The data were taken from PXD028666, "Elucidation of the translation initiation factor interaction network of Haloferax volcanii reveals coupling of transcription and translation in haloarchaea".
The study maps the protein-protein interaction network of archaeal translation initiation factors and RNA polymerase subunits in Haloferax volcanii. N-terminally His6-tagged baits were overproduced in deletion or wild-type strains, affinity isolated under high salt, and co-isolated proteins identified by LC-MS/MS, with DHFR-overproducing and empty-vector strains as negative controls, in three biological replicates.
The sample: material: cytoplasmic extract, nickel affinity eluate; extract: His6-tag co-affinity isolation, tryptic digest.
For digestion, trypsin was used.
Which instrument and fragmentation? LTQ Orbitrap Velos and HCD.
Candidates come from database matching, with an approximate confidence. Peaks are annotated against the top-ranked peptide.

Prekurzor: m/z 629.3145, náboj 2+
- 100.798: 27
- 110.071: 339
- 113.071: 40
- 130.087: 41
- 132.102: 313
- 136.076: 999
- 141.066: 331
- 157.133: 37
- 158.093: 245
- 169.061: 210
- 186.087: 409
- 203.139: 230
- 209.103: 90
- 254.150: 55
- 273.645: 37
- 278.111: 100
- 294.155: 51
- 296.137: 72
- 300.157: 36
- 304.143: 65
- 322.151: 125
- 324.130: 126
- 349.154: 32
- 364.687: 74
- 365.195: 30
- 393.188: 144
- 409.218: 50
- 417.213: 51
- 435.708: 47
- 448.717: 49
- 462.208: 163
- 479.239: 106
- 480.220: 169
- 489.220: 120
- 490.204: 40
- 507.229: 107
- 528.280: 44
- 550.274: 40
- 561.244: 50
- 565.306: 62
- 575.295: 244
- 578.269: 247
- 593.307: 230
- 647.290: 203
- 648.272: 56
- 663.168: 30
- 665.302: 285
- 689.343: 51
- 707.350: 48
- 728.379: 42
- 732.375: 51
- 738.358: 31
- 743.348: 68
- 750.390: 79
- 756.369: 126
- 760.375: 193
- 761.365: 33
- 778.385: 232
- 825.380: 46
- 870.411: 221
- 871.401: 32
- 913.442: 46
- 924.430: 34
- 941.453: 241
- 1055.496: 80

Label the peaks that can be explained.
110.071: imm(H), 132.102: y1+, 136.076: imm(Y), 158.093: a2+, 169.061: b2-NH3+, 186.087: b2+, 203.139: y2+, 209.103: internal HA, 296.137: internal SHA, 300.157: y3-NH3+, 304.143: internal PSH-H2O, 322.151: internal PSH, 393.188: internal PSHA, 409.218: internal HASL, 479.239: y9-H2O++, 480.220: internal PSHAS, 489.220: b5-H2O+, 490.204: b5-NH3+, 507.229: b5+, 550.274: a6+, 561.244: b6-NH3+, 578.269: b6+, 593.307: internal PSHASL, 647.290: b7-H2O+, 648.272: b7-NH3+, 665.302: b7+, 750.390: a8+, 760.375: b8-H2O+, 761.365: b8-NH3+, 778.385: b8+, 924.430: b9-NH3+, 941.453: b9+, 1055.496: b10+

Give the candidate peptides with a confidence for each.
ANPSHASLYNAL
ID confidence: 99%
Next best: none in contention

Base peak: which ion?
Peak m/z 136.076 -> imm(Y): the immonium ion of tyrosine.

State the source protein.
Translation initiation factor eIF-2B (FQA18_04565, A0A6C0UW22), residues 56 to 67 (shared; other genes: 1).

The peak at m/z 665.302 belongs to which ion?
Peak m/z 665.302 -> b7+: the first 7 residues (ANPSHAS), charge 1+.